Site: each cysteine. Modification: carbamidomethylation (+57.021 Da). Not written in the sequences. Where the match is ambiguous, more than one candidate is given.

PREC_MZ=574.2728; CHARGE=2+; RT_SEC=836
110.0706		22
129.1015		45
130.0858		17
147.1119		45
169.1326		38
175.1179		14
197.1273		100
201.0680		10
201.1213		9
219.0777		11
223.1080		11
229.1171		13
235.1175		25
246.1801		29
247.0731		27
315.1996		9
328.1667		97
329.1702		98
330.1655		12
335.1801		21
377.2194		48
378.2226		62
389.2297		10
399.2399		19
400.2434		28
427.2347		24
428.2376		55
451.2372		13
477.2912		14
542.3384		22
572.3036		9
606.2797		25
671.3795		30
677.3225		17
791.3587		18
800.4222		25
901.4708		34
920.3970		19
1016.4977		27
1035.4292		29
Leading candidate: MDTEEARPAK
How sure: 99%
Competing matches: none close
Modified residues: none
Molecular formula: C46H78N14O18S
Explained intensity: 27%
Bonds covered: 7 of 9
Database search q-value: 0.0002
Protein: RNA-binding protein PNO1 (PNO1, Q9NRX1)
Location: 47-56
Species: Homo sapiens
Peak labels: y1 = 147.1119, y1-H2O = 129.1015, y8 = 901.4708, y6 = 671.3795, y9 = 1016.4977, b2 = 247.0731, y7 = 800.4222, y5 = 542.3384, y1-NH3 = 130.0858, y8 2+ = 451.2372, a2 = 219.0777, y2-NH3 = 201.1213, y3 = 315.1996

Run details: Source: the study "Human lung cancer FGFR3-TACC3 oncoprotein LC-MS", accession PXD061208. Material from Homo sapiens was analysed. The peptides come from proteins digested with trypsin. Instrument: Orbitrap Exploris 480 (fragmentation by HCD).